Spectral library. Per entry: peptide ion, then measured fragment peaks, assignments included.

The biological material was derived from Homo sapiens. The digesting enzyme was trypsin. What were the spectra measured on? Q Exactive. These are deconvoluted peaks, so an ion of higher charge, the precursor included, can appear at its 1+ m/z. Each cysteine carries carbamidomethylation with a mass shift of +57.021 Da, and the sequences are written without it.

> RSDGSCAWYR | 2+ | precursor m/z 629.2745
112.087   2 <Imm-R-NH3>, 120.081   1
129.102   3, 130.065   1
136.076   4 <Imm-Y>, 147.113   1
157.109   1 <y1-H2O>, 158.092   2 <y1-NH3>
159.092   5 <Imm-W>, 175.119   8 <y1>
321.154   2 <y2-NH3>, 359.167   5 <b3>
435.234   1, 583.750   1
734.289   4 <b7>, 899.383   4 <y7>
920.367   2 <b8>, 1055.432   1 <a9>
1083.430   1 <b9>, 1101.445   3 <y9>
1198.486   2, 1240.516   22
1257.541   100 <parent>
Reliability: high